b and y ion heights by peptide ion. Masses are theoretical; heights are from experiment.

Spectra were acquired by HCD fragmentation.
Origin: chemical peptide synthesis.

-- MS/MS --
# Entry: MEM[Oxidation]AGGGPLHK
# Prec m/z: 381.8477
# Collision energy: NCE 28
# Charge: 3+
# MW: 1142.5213
| peak_mz | rel_int % | label |
| ---: | ---: | ---: |
| 147.113 | 70 | y_1 |
| 247.658 | 38 | y_4++ |
| 261.090 | 28 | b_2 |
| 276.169 | 38 | y_5++ |
| 284.172 | 68 | y_2 |
| 304.679 | 31 | y_6++ |
| 333.190 | 34 | y_7++ |
| 368.709 | 58 | y_8++ |
| 397.256 | 20 | y_3 |
| 408.126 | 31 | b_3 |
| 442.226 | 71 | y_9++ |
| 479.163 | 16 | b_4 |
| 494.309 | 35 | y_4 |
| 506.748 | 51 | y_10++ |
| 551.330 | 26 | y_5 |
| 593.206 | 18 | b_6 |
| 608.352 | 54 | y_6 |
| 665.373 | 100 | y_7 |
| 736.410 | 80 | y_8 |

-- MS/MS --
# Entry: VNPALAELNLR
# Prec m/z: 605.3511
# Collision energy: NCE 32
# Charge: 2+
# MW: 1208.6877
| peak_mz | rel_int % | label |
| ---: | ---: | ---: |
| 175.119 | 8 | y_1 |
| 214.119 | 43 | b_2 |
| 288.203 | 3 | y_2 |
| 311.171 | 7 | b_3 |
| 358.208 | 1 | y_6++ |
| 382.208 | 9 | b_4 |
| 402.246 | 9 | y_3 |
| 414.751 | 2 | y_7++ |
| 450.269 | 1 | y_8++ |
| 495.293 | 3 | b_5 |
| 498.795 | 87 | y_9++ |
| 515.330 | 26 | y_4 |
| 555.817 | 1 | y_10++ |
| 566.330 | 1 | b_6 |
| 644.373 | 39 | y_5 |
| 695.372 | 1 | b_7 |
| 715.410 | 100 | y_6 |
| 828.494 | 86 | y_7 |
| 899.531 | 41 | y_8 |
| 996.584 | 79 | y_9 |
| 1110.627 | 1 | y_10 |

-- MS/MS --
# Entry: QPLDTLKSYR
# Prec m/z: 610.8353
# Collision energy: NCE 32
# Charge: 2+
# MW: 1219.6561
| peak_mz | rel_int % | label |
| ---: | ---: | ---: |
| 175.119 | 60 | y_1 |
| 226.119 | 6 | b_2 |
| 333.700 | 4 | y_5++ |
| 338.182 | 21 | y_2 |
| 339.203 | 8 | b_3 |
| 384.224 | 34 | y_6++ |
| 425.214 | 100 | y_3 |
| 441.738 | 30 | y_7++ |
| 498.280 | 22 | y_8++ |
| 546.806 | 29 | y_9++ |
| 553.309 | 100 | y_4 |
| 666.393 | 60 | y_5 |
| 767.441 | 85 | y_6 |
| 882.468 | 59 | y_7 |
| 883.488 | 20 | b_8 |
| 995.552 | 88 | y_8 |
| 1092.605 | 5 | y_9 |

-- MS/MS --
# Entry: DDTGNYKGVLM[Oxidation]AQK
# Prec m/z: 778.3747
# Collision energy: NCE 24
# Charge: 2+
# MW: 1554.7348
| peak_mz | rel_int % | label |
| ---: | ---: | ---: |
| 147.113 | 7 | y_1 |
| 231.061 | 2 | b_2 |
| 275.171 | 5 | y_2 |
| 332.109 | 3 | b_3 |
| 346.208 | 9 | y_3 |
| 389.130 | 2 | b_4 |
| 493.244 | 7 | y_4 |
| 503.173 | 5 | b_5 |
| 527.292 | 1 | y_9++ |
| 584.313 | 3 | y_10++ |
| 605.774 | 3 | b_11++ |
| 606.328 | 9 | y_5 |
| 612.824 | 8 | y_11++ |
| 641.293 | 3 | b_12++ |
| 663.348 | 100 | y_12++ |
| 666.237 | 12 | b_6 |
| 720.861 | 25 | y_13++ |
| 762.418 | 28 | y_7 |
| 794.332 | 3 | b_7 |
| 851.353 | 2 | b_8 |
| 890.513 | 13 | y_8 |
| 950.421 | 8 | b_9 |
| 1053.576 | 6 | y_9 |
| 1063.505 | 6 | b_10 |
| 1210.541 | 3 | b_11 |
| 1224.641 | 2 | y_11 |
| 1281.578 | 4 | b_12 |
| 1409.637 | 3 | b_13 |

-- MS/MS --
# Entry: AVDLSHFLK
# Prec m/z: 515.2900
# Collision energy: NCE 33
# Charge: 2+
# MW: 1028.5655
| peak_mz | rel_int % | label |
| ---: | ---: | ---: |
| 147.113 | 13 | y_1 |
| 171.113 | 28 | b_2 |
| 260.197 | 5 | y_2 |
| 272.666 | 1 | y_4++ |
| 286.140 | 25 | b_3 |
| 316.182 | 2 | y_5++ |
| 372.724 | 3 | y_6++ |
| 399.224 | 1 | b_4 |
| 407.265 | 10 | y_3 |
| 430.237 | 9 | y_7++ |
| 479.771 | 9 | y_8++ |
| 486.256 | 1 | b_5 |
| 544.324 | 12 | y_4 |
| 623.315 | 3 | b_6 |
| 631.356 | 31 | y_5 |
| 744.440 | 22 | y_6 |
| 770.383 | 5 | b_7 |
| 859.467 | 100 | y_7 |
| 883.467 | 3 | b_8 |
| 958.536 | 4 | y_8 |

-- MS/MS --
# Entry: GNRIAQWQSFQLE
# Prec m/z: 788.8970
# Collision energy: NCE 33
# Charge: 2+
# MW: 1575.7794
| peak_mz | rel_int % | label |
| ---: | ---: | ---: |
| 148.060 | 75 | y_1 |
| 261.145 | 72 | y_2 |
| 328.173 | 28 | b_3 |
| 389.203 | 14 | y_3 |
| 441.257 | 21 | b_4 |
| 477.749 | 6 | b_8++ |
| 512.294 | 45 | b_5 |
| 521.265 | 20 | b_9++ |
| 594.799 | 11 | b_10++ |
| 640.353 | 96 | b_6 |
| 658.828 | 9 | b_11++ |
| 715.370 | 9 | b_12++ |
| 826.432 | 56 | b_7 |
| 954.490 | 100 | b_8 |
| 1041.522 | 56 | b_9 |
| 1188.591 | 54 | b_10 |
| 1316.649 | 54 | b_11 |

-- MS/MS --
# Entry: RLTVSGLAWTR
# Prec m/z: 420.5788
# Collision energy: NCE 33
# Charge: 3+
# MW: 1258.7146
| peak_mz | rel_int % | label |
| ---: | ---: | ---: |
| 175.119 | 37 | y_1 |
| 267.145 | 3 | y_4++ |
| 270.192 | 4 | b_2 |
| 276.167 | 26 | y_2 |
| 279.174 | 5 | b_5++ |
| 371.240 | 22 | b_3 |
| 462.246 | 64 | y_3 |
| 470.309 | 11 | b_4 |
| 533.283 | 82 | y_4 |
| 557.341 | 6 | b_5 |
| 614.362 | 100 | b_6 |
| 646.367 | 6 | y_5 |
| 703.389 | 14 | y_6 |
| 727.446 | 22 | b_7 |
| 790.421 | 11 | y_7 |
| 798.483 | 5 | b_8 |

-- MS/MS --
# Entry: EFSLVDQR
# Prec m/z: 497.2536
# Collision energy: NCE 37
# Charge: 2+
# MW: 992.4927
| peak_mz | rel_int % | label |
| ---: | ---: | ---: |
| 175.119 | 11 | y_1 |
| 277.118 | 4 | b_2 |
| 303.178 | 100 | y_2 |
| 315.682 | 1 | y_5++ |
| 364.150 | 1 | b_3 |
| 418.204 | 19 | y_3 |
| 517.273 | 28 | y_4 |
| 630.357 | 11 | y_5 |
| 717.389 | 27 | y_6 |
| 864.457 | 1 | y_7 |